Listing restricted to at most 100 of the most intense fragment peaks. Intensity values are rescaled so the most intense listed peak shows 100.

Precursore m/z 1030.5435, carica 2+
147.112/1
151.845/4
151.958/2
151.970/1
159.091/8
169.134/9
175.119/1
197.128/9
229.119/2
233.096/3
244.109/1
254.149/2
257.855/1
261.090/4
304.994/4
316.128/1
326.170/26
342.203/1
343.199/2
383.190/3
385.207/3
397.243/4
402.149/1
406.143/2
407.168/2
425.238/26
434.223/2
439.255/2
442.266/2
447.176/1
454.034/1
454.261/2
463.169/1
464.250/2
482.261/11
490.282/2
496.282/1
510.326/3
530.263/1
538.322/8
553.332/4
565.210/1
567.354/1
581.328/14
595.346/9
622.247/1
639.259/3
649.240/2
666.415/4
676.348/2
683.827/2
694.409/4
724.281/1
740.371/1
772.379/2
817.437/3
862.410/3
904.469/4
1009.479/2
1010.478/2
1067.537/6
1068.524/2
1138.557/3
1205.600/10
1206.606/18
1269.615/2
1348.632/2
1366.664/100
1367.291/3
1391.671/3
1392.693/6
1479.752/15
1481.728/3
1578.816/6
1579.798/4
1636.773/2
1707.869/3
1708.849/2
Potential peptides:
- GVPVEVIPMAYSPVMLAMR	almost certain
Mods: none
Chemical formula: C93H154N22O24S3
Mass error: +2.7 ppm
Share of listed intensity explained: 66%
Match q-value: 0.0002
Fragment ions: int VP-CO (169.134); y1+ (175.119); int VP (197.128); int VE (229.119); b3+ (254.149); int PVE (326.170); int EVI (342.203); int VPVE (425.238); int EVIP (439.255); a5+ (454.261); b5-H2O+ (464.250); b5+ (482.261); y4+ (490.282); int PVEVI (538.322); a6+ (553.332); b6+ (581.328); a7+ (666.415); y12++ (683.827); b7+ (694.409); y13++ (740.371); y7+ (817.437); y8+ (904.469); y9+ (1067.537); y10+ (1138.557); y11+ (1269.615); y12-H2O+ (1348.632); y12+ (1366.664); y13+ (1479.752); y14+ (1578.816); y15+ (1707.869)

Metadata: Digestion: trypsin. MS instrument: Q Exactive HF-X | fragmentation: HCD.